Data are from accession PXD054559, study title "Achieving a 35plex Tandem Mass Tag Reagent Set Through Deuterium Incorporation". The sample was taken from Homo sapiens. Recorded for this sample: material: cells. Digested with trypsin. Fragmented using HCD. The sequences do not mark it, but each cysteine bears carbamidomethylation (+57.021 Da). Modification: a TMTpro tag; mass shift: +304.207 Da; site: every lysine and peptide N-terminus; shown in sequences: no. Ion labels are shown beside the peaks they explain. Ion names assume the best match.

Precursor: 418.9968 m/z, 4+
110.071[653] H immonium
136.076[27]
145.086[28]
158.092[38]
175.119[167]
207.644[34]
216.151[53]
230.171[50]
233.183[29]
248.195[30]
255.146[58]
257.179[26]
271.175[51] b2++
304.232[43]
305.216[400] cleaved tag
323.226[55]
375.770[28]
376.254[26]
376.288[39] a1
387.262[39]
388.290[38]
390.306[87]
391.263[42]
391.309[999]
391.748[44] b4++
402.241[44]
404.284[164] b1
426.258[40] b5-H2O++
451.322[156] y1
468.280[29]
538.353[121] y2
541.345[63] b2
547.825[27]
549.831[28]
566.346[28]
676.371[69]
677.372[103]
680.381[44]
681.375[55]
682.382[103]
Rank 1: VHLQSEHSK
Match confidence: near certain
Lower-ranked matches: nothing close
Mods: only the fixed ones
Formula: C61[13C]14H123N17[15N]4O21
Theoretical neutral mass: 1671.9553 Da
Backbone bonds with an ion: 5 of 8
Species: Homo sapiens
Precursor neutral mass: 1671.958 Da
Order not shown by the fragments: L3-Q4, S5-H7